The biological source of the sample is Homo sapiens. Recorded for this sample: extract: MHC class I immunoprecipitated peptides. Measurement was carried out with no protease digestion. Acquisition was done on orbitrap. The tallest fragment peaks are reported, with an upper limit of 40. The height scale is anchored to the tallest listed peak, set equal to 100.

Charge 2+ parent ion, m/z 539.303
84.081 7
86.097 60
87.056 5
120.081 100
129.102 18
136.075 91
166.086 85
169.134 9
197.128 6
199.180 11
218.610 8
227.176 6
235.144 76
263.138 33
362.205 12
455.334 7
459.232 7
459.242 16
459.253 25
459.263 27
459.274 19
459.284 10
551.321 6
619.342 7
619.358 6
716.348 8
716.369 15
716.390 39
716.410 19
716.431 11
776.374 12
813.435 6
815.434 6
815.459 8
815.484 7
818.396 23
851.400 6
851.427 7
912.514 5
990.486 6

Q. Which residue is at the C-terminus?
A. Phenylalanine (F)

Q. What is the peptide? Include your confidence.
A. VYVKEPPVF - almost certain, 99%

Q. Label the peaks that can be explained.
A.
- imm. K-NH3, 84.081
- imm. F, 120.081
- imm. Y, 136.075
- y1, 166.086
- internal PV-CO, 169.134
- internal PV, 197.128
- a2, 235.144
- b2, 263.138
- b3, 362.205
- y4, 459.263
- b5, 619.342
- b6, 716.390
- b7, 813.435
- y7, 815.459
- b8, 912.514

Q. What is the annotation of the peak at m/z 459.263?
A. The ion y4 accounts for m/z 459.263: the last 4 residues (PPVF), charge 1+.

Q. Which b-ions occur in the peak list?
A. b2, b3, b5, b6, b7 and b8.